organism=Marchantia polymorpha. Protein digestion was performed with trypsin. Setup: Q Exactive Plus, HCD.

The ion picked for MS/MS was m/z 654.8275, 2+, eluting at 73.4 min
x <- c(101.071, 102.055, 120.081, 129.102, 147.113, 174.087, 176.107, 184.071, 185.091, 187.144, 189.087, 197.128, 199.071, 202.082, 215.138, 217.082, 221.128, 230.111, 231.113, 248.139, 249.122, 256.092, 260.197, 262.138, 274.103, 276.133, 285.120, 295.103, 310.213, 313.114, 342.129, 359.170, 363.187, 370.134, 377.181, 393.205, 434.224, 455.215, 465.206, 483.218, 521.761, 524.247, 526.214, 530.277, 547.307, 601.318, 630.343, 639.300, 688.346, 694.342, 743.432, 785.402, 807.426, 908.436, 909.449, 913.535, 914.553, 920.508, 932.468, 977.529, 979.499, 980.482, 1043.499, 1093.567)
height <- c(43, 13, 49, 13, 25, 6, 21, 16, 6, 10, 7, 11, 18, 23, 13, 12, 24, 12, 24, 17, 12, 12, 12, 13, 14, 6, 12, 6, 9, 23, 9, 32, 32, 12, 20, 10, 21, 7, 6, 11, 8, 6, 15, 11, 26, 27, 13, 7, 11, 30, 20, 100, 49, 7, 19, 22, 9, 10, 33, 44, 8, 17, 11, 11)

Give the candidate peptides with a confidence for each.
FTQFPSPEDIK (0.99)

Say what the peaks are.
y7: 785.402
immonium F: 120.081
immonium Q: 101.071
y8: 932.468
b3-H2O: 359.170
y5: 601.318
y1: 147.113
a2: 221.128
b2-H2O: 231.113
b3: 377.181
internal PSPED: 526.214
y1-H2O: 129.102
immonium E: 102.055
b2: 249.122
y2: 260.197
y9-NH3: 1043.499
y6: 688.346
y7++: 393.205
internal PED: 342.129
y9-H2O++: 521.761
internal PEDI: 455.215
internal PSPEDI: 639.300
b4: 524.247

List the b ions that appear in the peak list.
b2, b3 and b4.